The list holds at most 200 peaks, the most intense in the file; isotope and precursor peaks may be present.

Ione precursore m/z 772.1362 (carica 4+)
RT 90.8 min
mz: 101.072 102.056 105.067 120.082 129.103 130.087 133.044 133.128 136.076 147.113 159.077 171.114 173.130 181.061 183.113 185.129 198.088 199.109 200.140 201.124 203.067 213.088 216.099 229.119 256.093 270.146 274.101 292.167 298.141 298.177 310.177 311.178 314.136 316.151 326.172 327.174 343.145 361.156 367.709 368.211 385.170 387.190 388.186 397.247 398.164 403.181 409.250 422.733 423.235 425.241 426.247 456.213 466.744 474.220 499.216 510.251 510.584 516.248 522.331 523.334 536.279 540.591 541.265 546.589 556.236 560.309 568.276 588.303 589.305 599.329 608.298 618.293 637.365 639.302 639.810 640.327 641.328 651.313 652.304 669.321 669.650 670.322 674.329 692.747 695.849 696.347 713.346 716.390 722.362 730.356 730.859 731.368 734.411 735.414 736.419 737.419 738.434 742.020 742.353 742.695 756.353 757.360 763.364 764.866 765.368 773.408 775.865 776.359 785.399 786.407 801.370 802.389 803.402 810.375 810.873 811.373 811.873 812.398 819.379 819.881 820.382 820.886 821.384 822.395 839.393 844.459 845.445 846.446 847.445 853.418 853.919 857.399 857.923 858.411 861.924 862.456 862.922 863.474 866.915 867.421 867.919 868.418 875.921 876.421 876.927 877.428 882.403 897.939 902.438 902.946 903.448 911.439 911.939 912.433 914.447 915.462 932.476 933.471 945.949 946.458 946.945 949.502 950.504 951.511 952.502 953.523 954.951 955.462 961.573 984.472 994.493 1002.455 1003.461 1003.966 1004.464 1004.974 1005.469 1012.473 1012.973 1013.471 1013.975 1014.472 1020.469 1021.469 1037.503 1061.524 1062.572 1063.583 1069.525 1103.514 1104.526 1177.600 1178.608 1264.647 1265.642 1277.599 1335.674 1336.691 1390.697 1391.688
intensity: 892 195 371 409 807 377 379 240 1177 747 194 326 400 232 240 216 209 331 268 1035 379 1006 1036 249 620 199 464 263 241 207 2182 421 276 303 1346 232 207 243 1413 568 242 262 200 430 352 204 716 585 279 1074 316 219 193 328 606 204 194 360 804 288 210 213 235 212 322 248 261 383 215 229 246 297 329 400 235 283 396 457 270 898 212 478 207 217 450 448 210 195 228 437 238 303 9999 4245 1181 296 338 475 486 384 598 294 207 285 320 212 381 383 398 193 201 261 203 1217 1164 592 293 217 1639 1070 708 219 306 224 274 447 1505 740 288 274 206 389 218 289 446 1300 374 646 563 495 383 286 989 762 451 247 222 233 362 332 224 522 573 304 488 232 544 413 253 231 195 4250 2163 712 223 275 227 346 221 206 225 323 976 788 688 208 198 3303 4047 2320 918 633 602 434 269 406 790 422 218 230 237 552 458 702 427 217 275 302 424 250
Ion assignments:
mz,ion
147.11,y1 +K
310.18,y2 +Y
409.25,y3 +V
522.33,y4 +L
637.37,y5 +D
734.41,y6 +P
367.71,y6++
949.50,y8 +SQ
1264.65,y11 +SDL
1335.67,y12 +A
199.11,b2 +TP
314.14,b3 +D
499.22,b5 +GQ
556.24,b6 +G
669.32,b7 +L
756.35,b8 +S
857.40,b9 +T
1020.47,b10 +Y
1277.60,b12 +KE
639.30,b12++
1390.70,b13 +L
695.85,b13++
775.87,b14++ +C[Carbamidomethyl]
819.38,b15++ +S
875.92,b16++ +L
911.44,b17++ +A
954.95,b18++ +S
1012.47,b19++ +D
129.10,y1-H2O
130.09,y1-NH3
292.17,y2-H2O
844.46,y7-H2O
845.45,y7-NH3
422.73,y7-H2O++
932.48,y8-NH3
466.74,y8-NH3++
651.31,b7-H2O
839.39,b9-H2O
1002.46,b10-H2O
810.38,b15-H2O++
866.92,b16-H2O++
902.44,b17-H2O++
945.95,b18-H2O++
1003.46,b19-H2O++
1103.51,b21-H2O++
171.11,a2
641.33,a7
159.08,internal AS
173.13,internal LS-CO
183.11,internal LS-H2O
185.13,internal LA
198.09,internal SQ-H2O
201.12,internal LS
203.07,internal SD
213.09,internal PD
216.10,internal SQ
229.12,internal DL
298.14,internal SDL-H2O
316.15,internal SDL
326.17,internal PDL
343.15,internal LC[Carbamidomethyl]S-H2O
361.16,internal LC[Carbamidomethyl]S
387.19,internal LASD
403.18,internal SDLS
425.24,internal PDLV
568.28,internal PDGQGL
588.30,internal PDLVY
101.07,imm Q
102.06,imm E
133.04,imm C(cam)
136.08,imm Y
311.18,y2 M+1
327.17,internal PDL M+1
368.21,y6++ M+1
423.24,y7-H2O++ M+1
426.25,internal PDLV M+1
523.33,y4 M+1
589.31,internal PDLVY M+1
670.32,b7 M+1
696.35,b13++ M+1
735.41,y6 M+1
736.42,y6 M+2
737.42,y6 M+3
757.36,b8 M+1
810.87,b15-H2O++ M+1
811.37,b15-H2O++ M+2
811.87,b15-H2O++ M+3
819.88,b15++ M+1
820.38,b15++ M+2
820.89,b15++ M+3
846.45,y7-NH3 M+1
847.45,y7-NH3 M+2
867.42,b16-H2O++ M+1
867.92,b16-H2O++ M+2
868.42,b16-H2O++ M+3
876.42,b16++ M+1
876.93,b16++ M+2
877.43,b16++ M+3
902.95,b17-H2O++ M+1
903.45,b17-H2O++ M+2
911.94,b17++ M+1
933.47,y8-NH3 M+1
946.46,b18-H2O++ M+1
950.50,y8 M+1
951.51,y8 M+2
1003.97,b19-H2O++ M+1
1004.46,b19-H2O++ M+2
1004.97,b19-H2O++ M+3
1012.97,b19++ M+1
1013.47,b19++ M+2
1013.98,b19++ M+3
1021.47,b10 M+1
1265.64,y11 M+1
1391.69,b13 M+1
Match: TPDGQGLSTYKELC[Carbamidomethyl]SLASDLSQPDLVYK (very high, 98%)
Modified residues: carbamidomethylation on C14; Precursor mass error: +6.3 ppm; Intensity explained: 77%; Cleavages seen: 23 of 27; Protein match: Proteasome adapter and scaffold protein ECM29 (ECPAS, Q5VYK3); Location: 1057-1084; Organism: Homo sapiens; Residues the ladder does not order: T1-P2, G4-Q5, K11-E12, S21-Q22

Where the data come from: The sample comes from Homo sapiens. Digested with trypsin. Frag. method: HCD.